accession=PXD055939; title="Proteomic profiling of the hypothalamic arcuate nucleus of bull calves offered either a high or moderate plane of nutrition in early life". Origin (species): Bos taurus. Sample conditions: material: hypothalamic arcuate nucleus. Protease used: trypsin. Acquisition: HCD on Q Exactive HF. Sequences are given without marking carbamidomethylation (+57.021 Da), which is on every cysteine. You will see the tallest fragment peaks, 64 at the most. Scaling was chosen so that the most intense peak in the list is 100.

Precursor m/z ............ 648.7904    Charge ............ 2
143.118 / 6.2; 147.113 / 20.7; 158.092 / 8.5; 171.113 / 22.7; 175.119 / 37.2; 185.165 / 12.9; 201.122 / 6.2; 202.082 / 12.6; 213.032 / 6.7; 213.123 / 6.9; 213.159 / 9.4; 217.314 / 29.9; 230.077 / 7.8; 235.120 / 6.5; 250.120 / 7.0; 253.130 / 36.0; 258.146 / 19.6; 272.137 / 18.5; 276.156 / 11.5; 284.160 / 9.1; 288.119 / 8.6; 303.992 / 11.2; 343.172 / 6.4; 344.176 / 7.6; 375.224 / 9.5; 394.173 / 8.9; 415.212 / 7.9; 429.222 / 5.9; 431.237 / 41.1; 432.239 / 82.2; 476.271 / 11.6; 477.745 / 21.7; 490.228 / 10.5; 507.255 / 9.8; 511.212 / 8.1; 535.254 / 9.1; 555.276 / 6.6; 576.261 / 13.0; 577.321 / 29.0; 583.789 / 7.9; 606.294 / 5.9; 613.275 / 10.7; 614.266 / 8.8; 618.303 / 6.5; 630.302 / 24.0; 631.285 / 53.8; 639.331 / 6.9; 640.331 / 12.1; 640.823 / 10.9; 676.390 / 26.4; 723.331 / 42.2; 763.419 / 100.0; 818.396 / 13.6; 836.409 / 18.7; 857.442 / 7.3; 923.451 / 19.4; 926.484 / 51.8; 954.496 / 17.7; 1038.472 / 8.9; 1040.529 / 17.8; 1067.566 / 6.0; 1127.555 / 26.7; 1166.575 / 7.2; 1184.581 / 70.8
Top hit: GSNDSIFDNEAK
Match probability: 85%
Modifications: none; Molecular formula: C53H81N15O23; Calculated mass: 1295.5630 Da; Intensity explained: 12%; Bonds covered: 6 of 11; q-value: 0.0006; Protein's organism: Bos taurus; Measured neutral mass: 1295.566 Da; Order not shown by the fragments: G1-N3, D8-A11
Peak assignments: 147.113: y1; 201.122: y2-NH3; 576.261: y5; 723.331: y6; 818.396: y7-H2O; 836.409: y7; 923.451: y8; 1038.472: y9